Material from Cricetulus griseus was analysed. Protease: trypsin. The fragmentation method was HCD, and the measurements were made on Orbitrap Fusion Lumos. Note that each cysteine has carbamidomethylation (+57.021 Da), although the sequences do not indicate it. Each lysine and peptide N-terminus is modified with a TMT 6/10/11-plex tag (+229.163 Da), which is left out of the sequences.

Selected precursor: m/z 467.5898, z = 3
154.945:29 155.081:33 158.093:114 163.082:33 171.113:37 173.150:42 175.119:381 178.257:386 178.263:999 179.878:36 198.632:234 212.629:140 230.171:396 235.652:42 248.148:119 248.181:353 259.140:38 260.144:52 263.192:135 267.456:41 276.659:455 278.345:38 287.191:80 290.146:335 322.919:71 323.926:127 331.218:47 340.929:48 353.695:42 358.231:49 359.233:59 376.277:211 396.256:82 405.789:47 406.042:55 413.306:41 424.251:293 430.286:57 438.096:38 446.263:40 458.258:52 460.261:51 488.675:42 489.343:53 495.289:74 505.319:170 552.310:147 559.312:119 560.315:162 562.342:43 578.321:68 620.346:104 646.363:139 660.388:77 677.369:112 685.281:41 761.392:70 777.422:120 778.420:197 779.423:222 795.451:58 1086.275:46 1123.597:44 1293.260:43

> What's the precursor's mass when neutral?
1399.748 Da, found by subtracting 1.00728 from the m/z and multiplying the difference by 3.

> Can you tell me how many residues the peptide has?
Residue count: 10.

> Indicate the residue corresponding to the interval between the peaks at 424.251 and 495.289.
A gap of 71.038 fits alanine (A), residue mass 71.037.

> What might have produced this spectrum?
GHAGATGN[Deamidated]EK, very strong

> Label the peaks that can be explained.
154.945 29 ?
155.081 33 ?
158.093 114 ?
163.082 33 ?
171.113 37 ?
173.150 42 ?
175.119 381 ?
178.257 386 ?
178.263 999 ?
179.878 36 ?
198.632 234 ?
212.629 140 b2^2+
230.171 396 tag ion
235.652 42 ?
248.148 119 b3^2+
248.181 353 ?
259.140 38 ?
260.144 52 ?
263.192 135 ?
267.456 41 ?
276.659 455 b4^2+
278.345 38 ?
287.191 80 b1
290.146 335 ?
322.919 71 ?
323.926 127 ?
331.218 47 ?
340.929 48 ?
353.695 42 b6-H2O^2+
358.231 49 ?
359.233 59 ?
376.277 211 y1
396.256 82 a2
405.789 47 ?
406.042 55 ?
413.306 41 ?
424.251 293 b2
430.286 57 ?
438.096 38 ?
446.263 40 ?
458.258 52 ?
460.261 51 ?
488.675 42 ?
489.343 53 ?
495.289 74 b3
505.319 170 y2
552.310 147 b4
559.312 119 ?
560.315 162 ?
562.342 43 ?
578.321 68 ?
620.346 104 y3
646.363 139 ?
660.388 77 ?
677.369 112 y4
685.281 41 ?
761.392 70 y5-NH3
777.422 120 ?
778.420 197 y5
779.423 222 ?
795.451 58 ?
1086.275 46 ?
1123.597 44 ?
1293.260 43 ?

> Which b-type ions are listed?
b1, b2, b3 and b4.

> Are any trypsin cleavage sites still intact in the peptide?
The peptide contains none.

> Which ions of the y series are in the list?
y1, y2, y3, y4 and y5.